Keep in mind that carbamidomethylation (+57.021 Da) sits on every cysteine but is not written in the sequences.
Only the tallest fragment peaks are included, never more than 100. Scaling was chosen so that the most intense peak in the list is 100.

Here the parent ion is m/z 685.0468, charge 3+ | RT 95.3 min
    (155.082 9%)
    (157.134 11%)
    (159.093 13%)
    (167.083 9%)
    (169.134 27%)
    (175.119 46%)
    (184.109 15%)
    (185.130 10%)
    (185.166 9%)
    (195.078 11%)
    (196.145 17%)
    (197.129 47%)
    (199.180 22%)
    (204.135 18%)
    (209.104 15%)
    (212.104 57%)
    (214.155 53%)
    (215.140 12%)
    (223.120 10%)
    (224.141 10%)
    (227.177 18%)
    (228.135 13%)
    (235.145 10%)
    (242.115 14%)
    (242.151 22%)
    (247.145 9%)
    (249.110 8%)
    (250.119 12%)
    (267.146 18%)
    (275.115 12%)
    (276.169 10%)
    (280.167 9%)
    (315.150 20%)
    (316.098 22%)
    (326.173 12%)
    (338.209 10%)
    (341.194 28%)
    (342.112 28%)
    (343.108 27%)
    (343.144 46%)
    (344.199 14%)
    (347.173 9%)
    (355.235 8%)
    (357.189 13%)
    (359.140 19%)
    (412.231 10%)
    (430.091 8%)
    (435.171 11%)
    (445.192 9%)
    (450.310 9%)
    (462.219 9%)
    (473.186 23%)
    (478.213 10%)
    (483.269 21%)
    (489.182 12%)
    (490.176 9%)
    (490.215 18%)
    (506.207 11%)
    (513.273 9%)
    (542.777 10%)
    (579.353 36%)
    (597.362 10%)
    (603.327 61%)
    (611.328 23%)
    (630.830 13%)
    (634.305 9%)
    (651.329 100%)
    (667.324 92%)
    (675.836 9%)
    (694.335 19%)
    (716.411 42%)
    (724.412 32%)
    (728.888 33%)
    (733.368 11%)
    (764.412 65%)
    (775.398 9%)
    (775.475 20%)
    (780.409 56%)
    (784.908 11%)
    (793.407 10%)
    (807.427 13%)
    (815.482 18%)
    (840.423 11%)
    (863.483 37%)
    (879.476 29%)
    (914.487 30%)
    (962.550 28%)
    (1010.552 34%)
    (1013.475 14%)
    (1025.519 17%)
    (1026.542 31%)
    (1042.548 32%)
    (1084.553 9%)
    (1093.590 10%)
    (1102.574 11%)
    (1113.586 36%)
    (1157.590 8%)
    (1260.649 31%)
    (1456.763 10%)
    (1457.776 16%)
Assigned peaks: 159.093 immonium W, 204.135 y2, 214.155 a2, 224.141 b2-H2O, 242.151 b2, 326.173 EPV internal, 338.209 b3-NH3, 341.194 y3, 344.199 PVF internal, 347.173 FAQ internal, 355.235 b3, 412.231 y4, 450.310 b4-H2O, 483.269 y5, 579.353 b5-H2O, 597.362 b5, 611.328 y6, 630.830 y11^2, 724.412 y7, 728.888 y13^2, 733.368 PVFAQW[+3.9949] internal, 775.475 b7-H2O, 793.407 y14^2, 914.487 y8, 1025.519 y9-NH3, 1042.548 y9, 1113.586 y10, 1260.649 y11, 1456.763 y13, 1457.776 y13 M+1
Proposed peptide: QILIEPVFAQW[+3.9949]IQAAHGK, probable
Modified residues: oxidation to kynurenine on W11 | Mass error: +1.4 ppm | Residues whose order the peaks leave open: Q1-I2, P6-V7, G17-K18

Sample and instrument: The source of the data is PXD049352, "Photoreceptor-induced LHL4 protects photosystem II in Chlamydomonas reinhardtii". Species of origin: Chlamydomonas reinhardtii. Peptides were generated by digestion with trypsin. Mass spectrometer: Orbitrap Exploris 480.